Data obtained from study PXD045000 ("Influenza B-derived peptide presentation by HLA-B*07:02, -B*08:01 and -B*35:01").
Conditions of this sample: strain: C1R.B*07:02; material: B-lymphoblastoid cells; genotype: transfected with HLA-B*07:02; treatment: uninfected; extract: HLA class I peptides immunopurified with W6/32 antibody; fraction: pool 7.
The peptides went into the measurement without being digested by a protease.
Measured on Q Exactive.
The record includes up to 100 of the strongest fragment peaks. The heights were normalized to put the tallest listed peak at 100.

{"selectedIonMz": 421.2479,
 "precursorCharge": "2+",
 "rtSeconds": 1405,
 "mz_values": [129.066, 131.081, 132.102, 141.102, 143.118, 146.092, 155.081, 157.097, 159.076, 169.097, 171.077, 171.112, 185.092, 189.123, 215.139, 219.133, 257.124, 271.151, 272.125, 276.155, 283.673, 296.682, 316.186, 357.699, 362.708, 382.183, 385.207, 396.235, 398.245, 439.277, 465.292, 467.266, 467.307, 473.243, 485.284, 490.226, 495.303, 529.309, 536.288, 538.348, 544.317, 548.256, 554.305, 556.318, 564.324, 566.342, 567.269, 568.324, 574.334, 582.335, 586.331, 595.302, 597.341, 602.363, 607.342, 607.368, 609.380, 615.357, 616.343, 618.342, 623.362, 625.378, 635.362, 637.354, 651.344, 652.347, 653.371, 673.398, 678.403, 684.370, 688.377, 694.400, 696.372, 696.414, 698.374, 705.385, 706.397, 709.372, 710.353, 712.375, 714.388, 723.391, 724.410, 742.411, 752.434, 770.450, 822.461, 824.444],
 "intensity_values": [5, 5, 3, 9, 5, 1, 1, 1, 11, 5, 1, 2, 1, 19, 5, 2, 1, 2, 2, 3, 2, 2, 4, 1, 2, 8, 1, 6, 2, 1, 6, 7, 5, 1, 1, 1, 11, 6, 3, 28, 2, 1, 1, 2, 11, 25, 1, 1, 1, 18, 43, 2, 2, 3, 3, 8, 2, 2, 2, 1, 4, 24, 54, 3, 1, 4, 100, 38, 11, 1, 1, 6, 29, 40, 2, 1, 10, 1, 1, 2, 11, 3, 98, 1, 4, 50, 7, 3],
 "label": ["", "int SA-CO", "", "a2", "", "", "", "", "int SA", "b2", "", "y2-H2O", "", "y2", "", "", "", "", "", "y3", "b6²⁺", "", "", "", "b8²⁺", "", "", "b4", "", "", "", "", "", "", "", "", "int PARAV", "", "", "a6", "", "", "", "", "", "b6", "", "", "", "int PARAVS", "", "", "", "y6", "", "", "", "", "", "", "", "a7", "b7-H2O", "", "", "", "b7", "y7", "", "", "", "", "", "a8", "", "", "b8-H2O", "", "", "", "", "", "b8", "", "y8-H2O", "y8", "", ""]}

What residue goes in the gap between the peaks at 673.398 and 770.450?
Taking the difference yields 97.052, in agreement with proline (P), residue mass 97.053.

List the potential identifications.
APARAVSAV (confidence 0.99)

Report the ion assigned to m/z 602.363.
The peak at m/z 602.363 belongs to y6, i.e. the last 6 residues (RAVSAV), charge 1+.

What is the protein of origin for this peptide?
AP-3 complex subunit sigma-1 (AP3S1, Q92572), residues 157 to 165; the same sequence is also encoded elsewhere (other genes: 1).